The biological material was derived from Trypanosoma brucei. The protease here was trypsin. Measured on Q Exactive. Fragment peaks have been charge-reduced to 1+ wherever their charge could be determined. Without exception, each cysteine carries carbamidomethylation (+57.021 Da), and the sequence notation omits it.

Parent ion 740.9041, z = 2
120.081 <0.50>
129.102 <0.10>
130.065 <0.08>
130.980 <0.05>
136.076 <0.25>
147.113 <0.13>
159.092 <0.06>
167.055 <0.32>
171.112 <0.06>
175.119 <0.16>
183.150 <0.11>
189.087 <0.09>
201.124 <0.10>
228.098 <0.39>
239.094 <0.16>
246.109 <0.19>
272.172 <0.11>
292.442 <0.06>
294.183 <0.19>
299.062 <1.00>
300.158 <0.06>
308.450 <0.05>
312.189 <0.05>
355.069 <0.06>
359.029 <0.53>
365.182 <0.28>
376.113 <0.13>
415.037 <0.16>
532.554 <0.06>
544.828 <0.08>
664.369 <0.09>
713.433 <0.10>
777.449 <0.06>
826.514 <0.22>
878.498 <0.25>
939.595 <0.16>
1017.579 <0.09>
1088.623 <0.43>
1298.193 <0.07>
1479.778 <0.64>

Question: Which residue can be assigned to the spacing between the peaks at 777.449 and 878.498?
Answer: A difference of 101.049 is observed; it matches threonine (T), residue mass 101.048.

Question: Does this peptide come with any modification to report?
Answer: None.

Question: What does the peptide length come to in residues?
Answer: Residues: 14.

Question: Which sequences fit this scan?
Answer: STGFPITLGELFAK
Estimated probability: 99%

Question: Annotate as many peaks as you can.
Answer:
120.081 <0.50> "imm. F"
129.102 <0.10> "y1-H2O"
130.065 <0.08> "?"
130.980 <0.05> "?"
136.076 <0.25> "?"
147.113 <0.13> "y1"
159.092 <0.06> "?"
167.055 <0.32> "?"
171.112 <0.06> "?"
175.119 <0.16> "?"
183.150 <0.11> "?"
189.087 <0.09> "b2"
201.124 <0.10> "y2-NH3"
228.098 <0.39> "b3-H2O"
239.094 <0.16> "?"
246.109 <0.19> "b3"
272.172 <0.11> "?"
292.442 <0.06> "?"
294.183 <0.19> "?"
299.062 <1.00> "?"
300.158 <0.06> "internal-LGE"
308.450 <0.05> "?"
312.189 <0.05> "?"
355.069 <0.06> "?"
359.029 <0.53> "?"
365.182 <0.28> "?"
376.113 <0.13> "?"
415.037 <0.16> "?"
532.554 <0.06> "?"
544.828 <0.08> "y10^2"
664.369 <0.09> "y6"
713.433 <0.10> "?"
777.449 <0.06> "y7"
826.514 <0.22> "?"
878.498 <0.25> "y8"
939.595 <0.16> "?"
1017.579 <0.09> "?"
1088.623 <0.43> "y10"
1298.193 <0.07> "?"
1479.778 <0.64> "?"